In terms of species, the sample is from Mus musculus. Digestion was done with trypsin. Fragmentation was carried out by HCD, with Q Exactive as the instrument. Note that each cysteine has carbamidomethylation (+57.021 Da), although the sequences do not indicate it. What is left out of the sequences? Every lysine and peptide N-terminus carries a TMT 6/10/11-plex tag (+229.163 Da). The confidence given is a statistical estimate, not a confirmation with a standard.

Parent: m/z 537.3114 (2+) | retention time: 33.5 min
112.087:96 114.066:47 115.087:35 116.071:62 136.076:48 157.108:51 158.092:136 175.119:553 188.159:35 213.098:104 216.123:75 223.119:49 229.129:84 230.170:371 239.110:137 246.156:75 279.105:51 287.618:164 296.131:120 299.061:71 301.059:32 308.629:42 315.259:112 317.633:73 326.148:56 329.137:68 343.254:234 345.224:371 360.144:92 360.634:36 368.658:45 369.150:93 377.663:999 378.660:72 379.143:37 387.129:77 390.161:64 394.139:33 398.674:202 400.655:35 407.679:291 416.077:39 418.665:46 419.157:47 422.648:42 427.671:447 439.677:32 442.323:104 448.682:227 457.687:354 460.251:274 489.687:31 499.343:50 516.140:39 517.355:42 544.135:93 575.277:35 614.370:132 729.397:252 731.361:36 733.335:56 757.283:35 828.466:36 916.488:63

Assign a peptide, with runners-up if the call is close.
LVGN(+0.98)DVAR (0.99)

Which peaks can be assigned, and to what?
112.087 -> Imm-R-NH3 | 157.108 -> y1-H2O+ | 158.092 -> y1-NH3+ | 175.119 -> y1+ | 229.129 -> y2-NH3+ | 230.170 -> tag ion | 246.156 -> y2+ | 315.259 -> a1+ | 343.254 -> b1+ | 345.224 -> y3+ | 442.323 -> b2+ | 460.251 -> y4+ | 499.343 -> b3+ | 575.277 -> y5+ | 614.370 -> b4+ | 729.397 -> b5+ | 731.361 -> y7+ | 828.466 -> b6+

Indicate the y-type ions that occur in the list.
y1, y2, y3, y4, y5 and y7.

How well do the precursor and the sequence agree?
A theoretical m/z of 537.3113 puts the error at +0.3 ppm.